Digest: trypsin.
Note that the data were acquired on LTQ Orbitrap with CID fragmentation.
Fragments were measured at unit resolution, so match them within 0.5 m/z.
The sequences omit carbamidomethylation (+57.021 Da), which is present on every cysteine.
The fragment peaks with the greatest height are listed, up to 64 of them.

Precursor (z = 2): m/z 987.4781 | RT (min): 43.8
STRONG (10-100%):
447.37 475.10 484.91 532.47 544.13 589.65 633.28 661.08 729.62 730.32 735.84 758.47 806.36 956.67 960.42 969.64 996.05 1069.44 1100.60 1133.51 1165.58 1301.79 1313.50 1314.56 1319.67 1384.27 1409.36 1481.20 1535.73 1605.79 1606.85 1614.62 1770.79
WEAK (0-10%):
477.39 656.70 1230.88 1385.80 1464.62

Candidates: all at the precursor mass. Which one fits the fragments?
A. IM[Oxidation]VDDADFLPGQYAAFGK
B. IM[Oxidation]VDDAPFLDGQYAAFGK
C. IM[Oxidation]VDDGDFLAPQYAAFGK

B, IM[Oxidation]VDDAPFLDGQYAAFGK. Matched ions (b and y): 9 for A, 12 for B and 6 for C.

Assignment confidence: very strong
Ions assigned: 1069.44 (y(10)); 1313.50 (y(12)); 1384.27 (y(13)); 1614.62 (y(15)); 475.10 (b(4)); 661.08 (b(6)); 758.47 (b(7)); 1133.51 (b(10)); 1770.79 (b(16)); 1464.62 (b(13)-NH3); 1605.79 (b(15)-H2O); 633.28 (a(6)); 730.32 (a(7)); 1314.56 (y(12) M+1); 1606.85 (b(15)-H2O M+1)